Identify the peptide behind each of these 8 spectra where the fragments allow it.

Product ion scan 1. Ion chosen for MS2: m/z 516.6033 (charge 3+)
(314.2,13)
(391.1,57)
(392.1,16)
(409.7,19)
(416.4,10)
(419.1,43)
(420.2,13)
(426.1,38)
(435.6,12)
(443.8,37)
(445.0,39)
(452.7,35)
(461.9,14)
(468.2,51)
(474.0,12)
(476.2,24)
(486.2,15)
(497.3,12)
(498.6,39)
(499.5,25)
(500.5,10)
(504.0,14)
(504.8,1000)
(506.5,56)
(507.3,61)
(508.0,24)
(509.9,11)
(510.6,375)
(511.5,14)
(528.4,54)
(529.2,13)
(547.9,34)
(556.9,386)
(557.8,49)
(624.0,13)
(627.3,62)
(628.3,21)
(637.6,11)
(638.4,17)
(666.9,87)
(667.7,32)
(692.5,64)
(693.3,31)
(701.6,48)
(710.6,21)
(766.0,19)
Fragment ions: -
Top candidate: no confident match

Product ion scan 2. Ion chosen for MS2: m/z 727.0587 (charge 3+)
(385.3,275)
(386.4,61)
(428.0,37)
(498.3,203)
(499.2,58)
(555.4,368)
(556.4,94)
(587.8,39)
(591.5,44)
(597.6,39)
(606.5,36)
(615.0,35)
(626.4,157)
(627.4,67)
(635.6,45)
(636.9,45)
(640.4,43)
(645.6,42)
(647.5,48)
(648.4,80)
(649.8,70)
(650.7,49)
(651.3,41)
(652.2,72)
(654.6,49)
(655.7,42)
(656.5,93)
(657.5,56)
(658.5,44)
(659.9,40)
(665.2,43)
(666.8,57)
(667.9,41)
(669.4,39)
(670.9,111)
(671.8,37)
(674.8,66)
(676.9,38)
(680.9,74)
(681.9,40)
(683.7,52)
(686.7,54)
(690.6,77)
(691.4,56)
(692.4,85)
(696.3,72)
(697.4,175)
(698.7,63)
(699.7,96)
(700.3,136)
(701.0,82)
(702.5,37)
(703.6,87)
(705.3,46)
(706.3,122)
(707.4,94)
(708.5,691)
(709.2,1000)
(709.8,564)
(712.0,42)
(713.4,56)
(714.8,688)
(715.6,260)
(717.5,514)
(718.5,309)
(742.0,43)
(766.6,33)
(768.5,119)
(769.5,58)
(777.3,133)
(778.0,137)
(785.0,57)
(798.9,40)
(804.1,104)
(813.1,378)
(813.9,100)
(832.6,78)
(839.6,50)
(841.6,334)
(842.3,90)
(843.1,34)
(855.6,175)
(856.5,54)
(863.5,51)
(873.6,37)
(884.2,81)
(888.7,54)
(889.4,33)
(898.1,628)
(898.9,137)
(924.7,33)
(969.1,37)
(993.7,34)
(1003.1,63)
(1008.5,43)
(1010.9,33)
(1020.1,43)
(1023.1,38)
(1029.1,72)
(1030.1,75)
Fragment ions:
* 385.3 = y3
* 498.3 = y4
* 555.4 = y5
* 626.4 = y6
* 697.4 = y7
* 768.5 = y8
* 839.6 = y9
* 670.9 = b14^2
* 706.3 = b15^2
* 777.3 = b17^2
* 813.1 = b18^2
* 841.6 = b19^2
* 898.1 = b20^2
* 804.1 = b18-H2O^2
* 386.4 = y3 isotope
* 499.2 = y4 isotope
* 627.4 = y6 isotope
* 769.5 = y8 isotope
Top candidate: SHLVQDFAGLSGGAAAAAGLPLR
P(correct): 98%

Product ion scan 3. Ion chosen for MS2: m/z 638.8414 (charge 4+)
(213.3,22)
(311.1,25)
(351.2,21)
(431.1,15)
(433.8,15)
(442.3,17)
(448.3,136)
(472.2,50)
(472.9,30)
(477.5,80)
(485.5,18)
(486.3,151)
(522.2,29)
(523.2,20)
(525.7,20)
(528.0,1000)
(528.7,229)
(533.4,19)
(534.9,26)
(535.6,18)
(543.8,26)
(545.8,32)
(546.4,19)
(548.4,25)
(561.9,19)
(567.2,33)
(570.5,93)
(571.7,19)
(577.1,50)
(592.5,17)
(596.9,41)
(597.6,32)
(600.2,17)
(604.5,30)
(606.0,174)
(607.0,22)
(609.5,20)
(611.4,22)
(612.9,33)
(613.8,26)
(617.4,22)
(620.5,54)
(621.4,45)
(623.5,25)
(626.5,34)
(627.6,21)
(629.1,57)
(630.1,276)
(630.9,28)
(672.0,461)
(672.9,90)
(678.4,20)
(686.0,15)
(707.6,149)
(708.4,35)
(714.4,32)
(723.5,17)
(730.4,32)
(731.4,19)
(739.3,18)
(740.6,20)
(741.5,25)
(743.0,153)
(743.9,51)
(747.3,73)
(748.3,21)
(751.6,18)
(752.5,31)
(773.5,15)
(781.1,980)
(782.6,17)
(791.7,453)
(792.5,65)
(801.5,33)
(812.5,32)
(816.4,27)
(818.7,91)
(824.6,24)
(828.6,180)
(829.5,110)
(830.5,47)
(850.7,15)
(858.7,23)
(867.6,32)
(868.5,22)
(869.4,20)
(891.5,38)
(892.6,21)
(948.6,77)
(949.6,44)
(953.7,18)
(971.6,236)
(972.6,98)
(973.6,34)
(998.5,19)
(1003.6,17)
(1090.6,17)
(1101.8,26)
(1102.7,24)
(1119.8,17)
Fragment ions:
* 741.5 = y6
* 812.5 = y7
* 672.0 = y12^2
* 448.3 = y12^3
* 707.6 = y13^2
* 743.0 = y14^2
* 791.7 = y15^2
* 528.0 = y15^3
* 630.1 = y18^3
* 781.1 = y22^3
* 818.7 = y23^3
* 213.3 = b2
* 824.6 = b8
* 971.6 = b9
* 486.3 = b9^2
* 570.5 = b11^2
* 606.0 = b12^2
* 972.6 = b9 isotope
Top candidate: VLSLRPASFPAAPPQHAATEHQAR
P(correct): 95%

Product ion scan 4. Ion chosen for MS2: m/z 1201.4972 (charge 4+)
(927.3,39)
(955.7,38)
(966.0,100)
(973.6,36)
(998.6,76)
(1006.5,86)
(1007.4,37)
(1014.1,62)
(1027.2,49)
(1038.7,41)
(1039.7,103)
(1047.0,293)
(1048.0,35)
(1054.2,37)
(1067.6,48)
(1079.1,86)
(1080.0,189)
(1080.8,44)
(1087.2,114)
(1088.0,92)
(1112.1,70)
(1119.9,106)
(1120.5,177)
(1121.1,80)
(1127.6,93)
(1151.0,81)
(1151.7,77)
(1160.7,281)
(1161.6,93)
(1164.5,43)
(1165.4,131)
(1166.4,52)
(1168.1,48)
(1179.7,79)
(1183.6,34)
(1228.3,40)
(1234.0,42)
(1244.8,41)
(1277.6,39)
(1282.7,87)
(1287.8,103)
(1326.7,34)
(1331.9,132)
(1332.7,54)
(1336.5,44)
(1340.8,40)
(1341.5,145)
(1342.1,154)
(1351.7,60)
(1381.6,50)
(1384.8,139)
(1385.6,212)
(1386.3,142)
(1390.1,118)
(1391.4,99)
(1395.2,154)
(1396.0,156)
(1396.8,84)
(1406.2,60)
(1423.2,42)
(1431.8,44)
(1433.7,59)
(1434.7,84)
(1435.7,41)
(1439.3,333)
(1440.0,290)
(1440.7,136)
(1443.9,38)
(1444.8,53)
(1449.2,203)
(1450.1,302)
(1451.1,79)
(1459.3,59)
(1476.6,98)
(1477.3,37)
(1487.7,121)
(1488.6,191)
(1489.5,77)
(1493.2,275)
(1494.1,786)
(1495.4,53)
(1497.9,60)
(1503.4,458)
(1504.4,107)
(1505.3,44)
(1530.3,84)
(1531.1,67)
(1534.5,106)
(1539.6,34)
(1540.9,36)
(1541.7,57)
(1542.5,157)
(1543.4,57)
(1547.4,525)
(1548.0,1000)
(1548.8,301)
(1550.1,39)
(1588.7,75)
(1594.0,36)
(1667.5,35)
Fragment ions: -
Top candidate: no peptide assigned

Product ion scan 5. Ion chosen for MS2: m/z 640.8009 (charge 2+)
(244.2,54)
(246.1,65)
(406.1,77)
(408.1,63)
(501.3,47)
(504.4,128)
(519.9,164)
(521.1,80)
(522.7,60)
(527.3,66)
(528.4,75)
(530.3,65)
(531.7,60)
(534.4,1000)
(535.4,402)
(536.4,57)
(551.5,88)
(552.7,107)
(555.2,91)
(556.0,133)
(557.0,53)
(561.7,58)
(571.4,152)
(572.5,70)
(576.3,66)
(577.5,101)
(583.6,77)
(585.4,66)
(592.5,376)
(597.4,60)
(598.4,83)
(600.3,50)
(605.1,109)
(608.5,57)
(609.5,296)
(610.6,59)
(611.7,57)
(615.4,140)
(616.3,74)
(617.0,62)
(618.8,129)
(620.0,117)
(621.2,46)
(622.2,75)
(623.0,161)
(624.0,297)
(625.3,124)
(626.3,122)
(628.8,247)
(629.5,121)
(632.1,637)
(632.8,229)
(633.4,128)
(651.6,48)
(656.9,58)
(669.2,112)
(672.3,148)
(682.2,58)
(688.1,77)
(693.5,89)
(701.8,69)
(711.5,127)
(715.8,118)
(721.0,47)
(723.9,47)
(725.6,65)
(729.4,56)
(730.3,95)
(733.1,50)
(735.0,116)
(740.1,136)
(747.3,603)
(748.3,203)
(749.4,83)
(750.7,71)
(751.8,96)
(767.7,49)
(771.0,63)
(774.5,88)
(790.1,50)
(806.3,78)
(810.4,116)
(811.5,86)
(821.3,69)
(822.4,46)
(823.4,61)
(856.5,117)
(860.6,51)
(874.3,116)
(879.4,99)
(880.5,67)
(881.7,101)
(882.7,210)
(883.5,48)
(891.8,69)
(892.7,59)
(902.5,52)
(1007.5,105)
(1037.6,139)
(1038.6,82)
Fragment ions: -
Top candidate: unassigned

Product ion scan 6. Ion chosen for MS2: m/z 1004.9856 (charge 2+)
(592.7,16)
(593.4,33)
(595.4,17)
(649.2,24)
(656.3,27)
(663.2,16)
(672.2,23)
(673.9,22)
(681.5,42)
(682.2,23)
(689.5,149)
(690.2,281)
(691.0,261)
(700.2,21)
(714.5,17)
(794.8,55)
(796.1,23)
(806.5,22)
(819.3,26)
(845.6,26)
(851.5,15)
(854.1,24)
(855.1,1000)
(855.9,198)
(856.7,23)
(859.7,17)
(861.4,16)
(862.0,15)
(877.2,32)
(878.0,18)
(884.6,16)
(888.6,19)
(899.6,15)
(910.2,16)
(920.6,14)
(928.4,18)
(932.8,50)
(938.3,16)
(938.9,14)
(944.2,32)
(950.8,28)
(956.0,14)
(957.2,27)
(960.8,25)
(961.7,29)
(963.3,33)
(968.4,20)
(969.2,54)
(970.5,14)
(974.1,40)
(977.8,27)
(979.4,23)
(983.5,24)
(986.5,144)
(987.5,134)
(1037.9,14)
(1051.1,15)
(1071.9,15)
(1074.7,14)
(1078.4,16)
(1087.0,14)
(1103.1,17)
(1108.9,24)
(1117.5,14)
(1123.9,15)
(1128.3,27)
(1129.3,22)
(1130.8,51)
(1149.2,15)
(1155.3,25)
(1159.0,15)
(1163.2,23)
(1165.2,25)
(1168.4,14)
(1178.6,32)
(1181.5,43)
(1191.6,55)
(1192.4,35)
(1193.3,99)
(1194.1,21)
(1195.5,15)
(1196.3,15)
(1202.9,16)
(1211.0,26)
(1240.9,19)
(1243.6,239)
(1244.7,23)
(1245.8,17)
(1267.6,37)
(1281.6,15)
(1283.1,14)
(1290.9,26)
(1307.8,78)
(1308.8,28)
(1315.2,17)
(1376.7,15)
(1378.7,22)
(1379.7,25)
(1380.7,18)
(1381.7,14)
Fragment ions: -
Top candidate: unknown

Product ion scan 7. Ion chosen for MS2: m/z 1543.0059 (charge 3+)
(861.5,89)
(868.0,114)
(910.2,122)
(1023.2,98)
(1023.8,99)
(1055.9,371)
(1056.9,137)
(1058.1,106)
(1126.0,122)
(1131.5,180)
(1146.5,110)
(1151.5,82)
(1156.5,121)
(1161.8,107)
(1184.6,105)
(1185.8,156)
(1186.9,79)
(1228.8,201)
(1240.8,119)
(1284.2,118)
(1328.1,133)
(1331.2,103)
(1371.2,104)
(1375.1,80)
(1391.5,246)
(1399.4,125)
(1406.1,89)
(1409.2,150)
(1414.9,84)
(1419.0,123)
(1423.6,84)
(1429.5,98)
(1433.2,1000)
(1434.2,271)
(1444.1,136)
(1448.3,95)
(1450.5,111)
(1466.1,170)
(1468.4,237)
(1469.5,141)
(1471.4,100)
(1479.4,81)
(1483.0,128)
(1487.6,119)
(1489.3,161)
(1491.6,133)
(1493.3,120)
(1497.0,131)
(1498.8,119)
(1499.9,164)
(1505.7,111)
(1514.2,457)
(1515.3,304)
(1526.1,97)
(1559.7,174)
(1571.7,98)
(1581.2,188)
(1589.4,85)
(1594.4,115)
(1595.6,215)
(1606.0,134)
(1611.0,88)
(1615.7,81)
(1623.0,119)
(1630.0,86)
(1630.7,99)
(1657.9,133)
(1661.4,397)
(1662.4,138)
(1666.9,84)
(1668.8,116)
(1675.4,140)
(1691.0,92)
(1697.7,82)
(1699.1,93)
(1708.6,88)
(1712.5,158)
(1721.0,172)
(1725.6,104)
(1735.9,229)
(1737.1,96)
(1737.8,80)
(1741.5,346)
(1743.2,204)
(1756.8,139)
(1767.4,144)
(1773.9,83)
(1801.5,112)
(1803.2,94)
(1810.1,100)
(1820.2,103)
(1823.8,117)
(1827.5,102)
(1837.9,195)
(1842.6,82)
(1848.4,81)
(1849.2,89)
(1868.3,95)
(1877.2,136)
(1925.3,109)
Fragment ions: -
Top candidate: unassigned

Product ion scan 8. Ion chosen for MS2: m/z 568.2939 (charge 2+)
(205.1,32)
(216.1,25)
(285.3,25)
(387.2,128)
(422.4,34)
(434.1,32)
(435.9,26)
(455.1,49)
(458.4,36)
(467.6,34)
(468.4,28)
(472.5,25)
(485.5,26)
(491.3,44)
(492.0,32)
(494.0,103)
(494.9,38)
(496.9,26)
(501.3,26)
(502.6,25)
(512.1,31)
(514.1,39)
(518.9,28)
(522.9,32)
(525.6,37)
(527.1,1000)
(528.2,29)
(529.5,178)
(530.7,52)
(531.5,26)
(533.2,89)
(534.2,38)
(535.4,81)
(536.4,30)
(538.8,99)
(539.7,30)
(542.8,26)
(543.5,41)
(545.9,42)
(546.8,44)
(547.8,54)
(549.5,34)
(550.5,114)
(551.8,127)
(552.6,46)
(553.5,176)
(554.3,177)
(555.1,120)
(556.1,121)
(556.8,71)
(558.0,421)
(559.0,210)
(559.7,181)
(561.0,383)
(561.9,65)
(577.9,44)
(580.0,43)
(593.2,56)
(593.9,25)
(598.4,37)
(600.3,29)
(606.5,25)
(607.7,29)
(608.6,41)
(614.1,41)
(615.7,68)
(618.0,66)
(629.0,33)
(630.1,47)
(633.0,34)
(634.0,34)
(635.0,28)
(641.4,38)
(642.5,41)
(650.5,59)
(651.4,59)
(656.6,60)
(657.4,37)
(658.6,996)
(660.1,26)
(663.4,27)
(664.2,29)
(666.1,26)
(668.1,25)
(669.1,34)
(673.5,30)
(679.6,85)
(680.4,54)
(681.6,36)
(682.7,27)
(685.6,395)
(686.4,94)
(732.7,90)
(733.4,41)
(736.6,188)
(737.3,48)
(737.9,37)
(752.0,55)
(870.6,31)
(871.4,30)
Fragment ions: -
Top candidate: no confident match

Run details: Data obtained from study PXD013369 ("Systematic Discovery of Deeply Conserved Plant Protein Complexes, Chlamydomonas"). This sample is of Chlamydomonas reinhardtii origin. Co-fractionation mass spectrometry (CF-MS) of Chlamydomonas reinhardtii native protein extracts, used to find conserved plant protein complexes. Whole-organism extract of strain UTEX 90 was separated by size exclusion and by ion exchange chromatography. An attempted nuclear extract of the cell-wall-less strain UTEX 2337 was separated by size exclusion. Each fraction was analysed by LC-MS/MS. Protease used: trypsin. Fragment m/z values are accurate only to about 0.5.